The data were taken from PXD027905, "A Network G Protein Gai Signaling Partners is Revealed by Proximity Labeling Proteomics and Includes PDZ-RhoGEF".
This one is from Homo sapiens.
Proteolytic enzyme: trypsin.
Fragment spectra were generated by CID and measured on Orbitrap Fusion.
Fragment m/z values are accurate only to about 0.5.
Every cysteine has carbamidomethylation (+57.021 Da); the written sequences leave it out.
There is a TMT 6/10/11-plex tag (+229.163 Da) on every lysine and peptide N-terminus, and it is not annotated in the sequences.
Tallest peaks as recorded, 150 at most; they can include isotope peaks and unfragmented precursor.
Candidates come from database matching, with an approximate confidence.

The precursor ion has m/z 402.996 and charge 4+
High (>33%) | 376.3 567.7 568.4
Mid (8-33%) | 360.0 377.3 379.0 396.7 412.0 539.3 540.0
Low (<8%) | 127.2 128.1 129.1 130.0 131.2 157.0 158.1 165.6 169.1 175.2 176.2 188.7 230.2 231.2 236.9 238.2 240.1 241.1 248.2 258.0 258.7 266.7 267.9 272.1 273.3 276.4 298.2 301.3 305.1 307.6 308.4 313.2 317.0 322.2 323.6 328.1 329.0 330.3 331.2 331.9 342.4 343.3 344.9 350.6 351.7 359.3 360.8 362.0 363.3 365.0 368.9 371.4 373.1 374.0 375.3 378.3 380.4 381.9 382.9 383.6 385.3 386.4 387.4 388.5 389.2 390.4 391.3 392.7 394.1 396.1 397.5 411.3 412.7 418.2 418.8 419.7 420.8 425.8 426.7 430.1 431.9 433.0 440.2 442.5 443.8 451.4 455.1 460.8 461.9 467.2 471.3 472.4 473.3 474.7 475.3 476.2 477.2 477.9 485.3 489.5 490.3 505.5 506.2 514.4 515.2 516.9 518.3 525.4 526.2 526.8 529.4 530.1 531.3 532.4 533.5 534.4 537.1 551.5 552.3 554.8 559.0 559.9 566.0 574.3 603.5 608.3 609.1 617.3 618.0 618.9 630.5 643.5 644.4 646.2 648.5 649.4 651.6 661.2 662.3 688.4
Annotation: {"376.3": "y1 +K", "475.3": "y2 +V", "238.2": "y2++", "532.4": "y3 +G", "266.7": "y3++", "418.2": "b5++", "474.7": "b6++ +I", "539.3": "b7++ +E", "360.0": "b7+++", "567.7": "b8++ +G", "617.3": "b9++ +V", "412.0": "b9+++", "559.0": "b8-H2O++", "379.0": "b8+++ or y5-H2O++", "377.3": "y1 iso1", "476.2": "y2 iso1", "533.5": "y3 iso1"}
Likeliest peptide: AIHHFIEGVK, probability 99%
Modifications: only the fixed ones
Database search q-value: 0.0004
Taxon: Homo sapiens
Precursor neutral mass: 1607.955 Da
Order not fixed by the main ion series: A1-F5